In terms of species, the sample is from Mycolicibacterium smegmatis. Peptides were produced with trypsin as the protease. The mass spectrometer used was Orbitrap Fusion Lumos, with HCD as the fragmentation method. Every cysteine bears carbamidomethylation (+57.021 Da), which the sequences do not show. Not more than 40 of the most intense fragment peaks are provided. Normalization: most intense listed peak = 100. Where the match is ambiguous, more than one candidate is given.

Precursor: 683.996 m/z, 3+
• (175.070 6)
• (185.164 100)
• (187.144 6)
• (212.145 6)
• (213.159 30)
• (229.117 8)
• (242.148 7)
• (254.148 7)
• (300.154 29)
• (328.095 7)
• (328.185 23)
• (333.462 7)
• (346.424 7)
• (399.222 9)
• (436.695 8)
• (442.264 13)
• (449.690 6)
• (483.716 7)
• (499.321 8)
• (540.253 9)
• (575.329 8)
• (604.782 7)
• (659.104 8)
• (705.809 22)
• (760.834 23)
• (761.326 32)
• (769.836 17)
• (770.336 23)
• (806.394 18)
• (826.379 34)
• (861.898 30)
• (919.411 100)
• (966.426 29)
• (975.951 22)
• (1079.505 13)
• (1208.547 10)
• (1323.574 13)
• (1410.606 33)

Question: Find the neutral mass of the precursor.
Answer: In daltons, 2048.966, from (m/z − 1.00728) × 3.

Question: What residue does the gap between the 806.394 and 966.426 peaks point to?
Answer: The spacing comes out at 160.032. That corresponds to cysteine (C) with carbamidomethylation, residue mass 160.031.

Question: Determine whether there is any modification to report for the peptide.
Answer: No.

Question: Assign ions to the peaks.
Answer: y4 575.329, y6 806.394, y7 966.426, y7^2+ 483.716, y8 1079.505, y8^2+ 540.253, y9 1208.547, y9^2+ 604.782, y10 1323.574, y11 1410.606, y11^2+ 705.809, y12^2+ 769.836, y13^2+ 826.379, y14^2+ 861.898, y15^2+ 919.411, y16^2+ 975.951, b2 213.159, b3 328.185, b4 399.222, y12-H2O^2+ 760.834, y12-NH3^2+ 761.326, a2 185.164, internal LD 229.117, internal LQ 242.148, internal LDA 300.154, y12^2+ isotope 770.336

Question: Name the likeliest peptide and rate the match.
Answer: VLDALQSDELCACNWKK
Match confidence: confident